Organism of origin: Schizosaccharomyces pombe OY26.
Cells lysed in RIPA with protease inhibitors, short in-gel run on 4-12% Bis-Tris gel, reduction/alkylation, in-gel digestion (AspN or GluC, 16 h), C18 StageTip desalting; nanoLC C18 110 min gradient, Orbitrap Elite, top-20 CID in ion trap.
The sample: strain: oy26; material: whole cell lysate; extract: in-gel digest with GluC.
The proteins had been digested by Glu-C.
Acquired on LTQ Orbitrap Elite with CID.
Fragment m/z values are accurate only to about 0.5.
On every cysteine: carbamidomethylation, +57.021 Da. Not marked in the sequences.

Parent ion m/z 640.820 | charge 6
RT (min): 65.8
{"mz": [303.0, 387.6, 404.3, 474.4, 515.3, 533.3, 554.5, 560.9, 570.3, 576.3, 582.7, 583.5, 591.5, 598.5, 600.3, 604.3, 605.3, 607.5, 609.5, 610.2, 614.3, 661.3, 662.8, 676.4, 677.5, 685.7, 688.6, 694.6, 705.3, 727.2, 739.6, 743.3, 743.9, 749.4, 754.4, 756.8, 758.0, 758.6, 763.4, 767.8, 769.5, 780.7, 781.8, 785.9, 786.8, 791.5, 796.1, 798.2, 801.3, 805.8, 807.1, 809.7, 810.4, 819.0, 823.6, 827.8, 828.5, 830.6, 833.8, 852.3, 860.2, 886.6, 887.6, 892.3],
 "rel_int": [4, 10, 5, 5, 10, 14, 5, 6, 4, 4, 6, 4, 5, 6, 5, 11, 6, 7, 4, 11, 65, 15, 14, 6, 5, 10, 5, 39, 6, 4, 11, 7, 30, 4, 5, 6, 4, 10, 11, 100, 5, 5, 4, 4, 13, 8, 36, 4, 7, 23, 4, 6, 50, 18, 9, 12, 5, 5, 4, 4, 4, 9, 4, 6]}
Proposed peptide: VKTADADAAKDLSTPQDSSKPIEEKPMPDLGAEQKE, fairly confident
Mods: none
Explained intensity: 13%
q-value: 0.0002
Precursor neutral mass: 3838.876 Da
Residues the ladder does not order: V1-D5, A6-T14, P15-L30, Q34-E36
Peak labels: {"694.6": "b14++", "661.3": "y6", "533.3": "y4", "604.3": "y5", "515.3": "b5", "404.3": "y3", "754.4": "b8-H2O"}